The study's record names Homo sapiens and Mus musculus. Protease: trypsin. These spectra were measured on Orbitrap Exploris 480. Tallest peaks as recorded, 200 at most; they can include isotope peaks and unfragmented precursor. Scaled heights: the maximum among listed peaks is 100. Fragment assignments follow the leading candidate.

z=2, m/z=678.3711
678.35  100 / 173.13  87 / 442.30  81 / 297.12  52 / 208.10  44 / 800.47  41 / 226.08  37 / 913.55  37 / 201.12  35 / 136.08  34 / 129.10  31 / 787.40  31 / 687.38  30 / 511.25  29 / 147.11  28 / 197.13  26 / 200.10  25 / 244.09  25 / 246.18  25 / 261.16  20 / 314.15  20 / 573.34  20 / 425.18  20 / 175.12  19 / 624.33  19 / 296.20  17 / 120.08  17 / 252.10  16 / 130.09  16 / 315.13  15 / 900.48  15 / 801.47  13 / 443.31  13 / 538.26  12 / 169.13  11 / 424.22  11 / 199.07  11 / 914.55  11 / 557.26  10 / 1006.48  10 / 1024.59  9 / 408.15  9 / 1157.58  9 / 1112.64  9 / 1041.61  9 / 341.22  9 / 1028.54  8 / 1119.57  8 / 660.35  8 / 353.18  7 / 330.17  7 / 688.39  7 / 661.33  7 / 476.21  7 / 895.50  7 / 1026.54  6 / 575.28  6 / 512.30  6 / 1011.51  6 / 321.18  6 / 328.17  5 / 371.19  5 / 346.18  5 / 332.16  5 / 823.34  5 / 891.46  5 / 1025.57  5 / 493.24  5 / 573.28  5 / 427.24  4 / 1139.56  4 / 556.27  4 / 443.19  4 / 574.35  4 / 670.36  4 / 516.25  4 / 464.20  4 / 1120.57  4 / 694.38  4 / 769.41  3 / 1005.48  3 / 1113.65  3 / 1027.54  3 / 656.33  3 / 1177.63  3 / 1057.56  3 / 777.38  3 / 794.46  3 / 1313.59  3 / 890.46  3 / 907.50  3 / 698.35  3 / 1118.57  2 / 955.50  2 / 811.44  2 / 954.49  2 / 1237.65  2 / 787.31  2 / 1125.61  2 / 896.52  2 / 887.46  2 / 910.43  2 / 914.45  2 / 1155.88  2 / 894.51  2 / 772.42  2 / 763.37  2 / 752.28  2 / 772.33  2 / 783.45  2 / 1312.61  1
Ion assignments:
442.30 → y4
297.12 → b3-H2O
800.47 → y7
226.08 → b2-H2O
913.55 → y8
129.10 → y1-H2O
687.38 → y6
147.11 → y1
244.09 → b2
246.18 → y2
314.15 → int(NAQ)
573.34 → y5
425.18 → b4-H2O
296.20 → int(PVV)
130.09 → y1-NH3
315.13 → b3
801.47 → y7 M+1
443.31 → y4 M+1
538.26 → b5-H2O
914.55 → y8 M+1
1024.59 → y9-NH3
1112.64 → y10
1041.61 → y9
341.22 → int(LLN)
688.39 → y6 M+1
328.17 → int(MPV)
427.24 → int(MPVV)
556.27 → b5
443.19 → b4
574.35 → y5 M+1
670.36 → y6-NH3
1113.65 → y10 M+1
896.52 → y8-NH3
914.45 → b8
783.45 → y7-NH3
Candidates, best first:
* ENAQLLNMPVVK (99%)
PTMs: none | Elemental formula: C59H102N16O18S | Monoisotopic mass: 1354.7279 Da | Explained intensity: 44% | Backbone bonds with an ion: 9 of 11 | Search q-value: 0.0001 | Order not fixed by the main ion series: E1-N2, P9-V10
Further peaks fit a co-eluting peptide: SLEQLYLSYNK [z=2] - b2 201.12, y2 261.16, b3 330.17, y3 424.22, y4 511.25, y5 624.33, y6 787.40, y7 900.48, y8 1028.54, y9 1157.58